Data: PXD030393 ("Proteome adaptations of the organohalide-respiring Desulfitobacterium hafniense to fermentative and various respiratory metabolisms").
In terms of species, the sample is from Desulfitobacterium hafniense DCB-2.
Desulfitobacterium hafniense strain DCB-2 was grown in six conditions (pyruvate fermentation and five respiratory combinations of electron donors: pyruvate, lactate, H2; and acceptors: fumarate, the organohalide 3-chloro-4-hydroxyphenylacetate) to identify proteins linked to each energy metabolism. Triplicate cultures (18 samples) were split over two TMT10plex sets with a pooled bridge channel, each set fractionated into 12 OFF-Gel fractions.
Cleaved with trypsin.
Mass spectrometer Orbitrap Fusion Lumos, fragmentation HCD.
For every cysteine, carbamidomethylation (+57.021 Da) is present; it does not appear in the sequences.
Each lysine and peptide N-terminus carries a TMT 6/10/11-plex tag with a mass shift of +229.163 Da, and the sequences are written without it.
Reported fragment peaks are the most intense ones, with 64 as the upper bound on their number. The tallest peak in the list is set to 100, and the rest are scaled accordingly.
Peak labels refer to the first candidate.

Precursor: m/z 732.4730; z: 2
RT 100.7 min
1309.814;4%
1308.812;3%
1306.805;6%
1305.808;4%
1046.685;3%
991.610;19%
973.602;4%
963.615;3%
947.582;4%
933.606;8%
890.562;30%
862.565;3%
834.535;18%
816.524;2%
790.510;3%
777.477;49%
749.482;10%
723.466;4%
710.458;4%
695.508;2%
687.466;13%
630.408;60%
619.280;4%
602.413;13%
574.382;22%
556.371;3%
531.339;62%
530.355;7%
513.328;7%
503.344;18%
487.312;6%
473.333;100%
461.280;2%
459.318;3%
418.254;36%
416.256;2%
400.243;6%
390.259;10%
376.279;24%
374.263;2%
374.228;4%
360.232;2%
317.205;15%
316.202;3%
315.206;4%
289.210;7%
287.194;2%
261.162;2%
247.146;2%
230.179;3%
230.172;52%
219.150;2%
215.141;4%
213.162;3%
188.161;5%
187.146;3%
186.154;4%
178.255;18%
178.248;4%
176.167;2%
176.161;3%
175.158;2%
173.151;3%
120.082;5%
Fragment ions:
473.333 y2
531.339 b3
630.408 b4
230.172 cleaved tag
777.477 b5
418.254 b2
890.562 b6
376.279 y1
574.382 y3
991.610 b7
834.535 y5
503.344 a3
317.205 b1
602.413 a4
687.466 y4
390.259 a2
749.482 a5
933.606 y6
289.210 a1
513.328 b3-18
400.243 b2-18
120.082 Imm-F
215.141 int(TL)
973.602 b7-18
723.466 precursor-18^2
862.565 a6
187.146 int(TL-28)
1046.685 y7
556.371 y3-18
213.162 int(LV)
963.615 a7
247.146 int(VF)
219.150 int(VF-28)
261.162 int(FL)
360.232 int(LVF)
816.524 y5-18
461.280 int(TLVF)
Top candidate: STLVFLTPK
Confidence in the match: 99%
Modifications: only the fixed ones | Chemical formula: C64[13C]8H120N12[15N]2O17 | Precursor error: +10.2 ppm | Bonds covered: 8 of 8 | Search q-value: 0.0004 | Precursor neutral mass: 1462.931 Da | Stretches of unproven order: none